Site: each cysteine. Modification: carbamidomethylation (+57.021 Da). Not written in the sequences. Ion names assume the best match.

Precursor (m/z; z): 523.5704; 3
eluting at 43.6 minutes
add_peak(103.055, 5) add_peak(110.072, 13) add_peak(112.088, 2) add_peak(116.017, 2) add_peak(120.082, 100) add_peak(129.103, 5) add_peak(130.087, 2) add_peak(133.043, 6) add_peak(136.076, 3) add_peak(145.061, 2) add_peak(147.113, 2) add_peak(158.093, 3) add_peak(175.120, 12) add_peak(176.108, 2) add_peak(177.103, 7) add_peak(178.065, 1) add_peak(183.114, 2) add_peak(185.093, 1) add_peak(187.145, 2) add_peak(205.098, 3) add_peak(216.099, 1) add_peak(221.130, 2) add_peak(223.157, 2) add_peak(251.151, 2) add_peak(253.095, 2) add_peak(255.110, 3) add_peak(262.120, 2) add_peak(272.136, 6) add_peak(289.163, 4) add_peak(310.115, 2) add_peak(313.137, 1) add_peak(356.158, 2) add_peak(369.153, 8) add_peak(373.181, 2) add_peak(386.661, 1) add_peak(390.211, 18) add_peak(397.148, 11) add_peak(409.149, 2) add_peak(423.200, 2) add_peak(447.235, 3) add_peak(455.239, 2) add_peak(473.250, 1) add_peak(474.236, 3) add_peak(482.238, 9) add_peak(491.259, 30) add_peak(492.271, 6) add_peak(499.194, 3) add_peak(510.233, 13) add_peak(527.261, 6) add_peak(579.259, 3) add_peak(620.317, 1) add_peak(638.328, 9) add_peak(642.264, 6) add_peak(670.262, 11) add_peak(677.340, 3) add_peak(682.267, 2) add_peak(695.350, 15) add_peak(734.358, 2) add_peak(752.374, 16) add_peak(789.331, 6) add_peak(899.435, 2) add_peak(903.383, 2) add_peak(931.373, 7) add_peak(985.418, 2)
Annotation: imm. H at 110.072, imm. R-NH3 at 112.088, imm. F at 120.082, imm. C(cam) at 133.043, b(2) at 145.061, y(1)-NH3 at 158.093, y(1) at 175.120, FG-CO internal at 177.103, FG internal at 205.098, TN internal at 216.099, HL-CO internal at 223.157, HL internal at 251.151, DH internal at 253.095, FGG internal at 262.120, y(2)-NH3 at 272.136, y(2) at 289.163, GDH internal at 310.115, a(4) at 369.153, y(3)-NH3 at 373.181, y(3) at 390.211, b(4) at 397.148, GDHL internal at 423.200, y(4)-H2O at 473.250, y(4)-NH3 at 474.236, a(5) at 482.238, y(4) at 491.259, b(5) at 510.233, y(5)-H2O at 620.317, y(5) at 638.328, a(6) at 642.264, b(6) at 670.262, y(6)-H2O at 677.340, y(6) at 695.350, y(7)-H2O at 734.358, y(7) at 752.374, y(8) at 899.435, a(9) at 903.383, b(9) at 931.373
Peptide call: SGDHLCFGGFTTNR
Match confidence: confident, 99%
Mods: only the fixed ones | Explained intensity: 83% | Backbone bonds with an ion: 11 of 13

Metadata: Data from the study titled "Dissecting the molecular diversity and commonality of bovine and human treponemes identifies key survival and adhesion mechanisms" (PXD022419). Sample conditions: material: cell pellet. Enzyme: trypsin. Recorded on Q Exactive.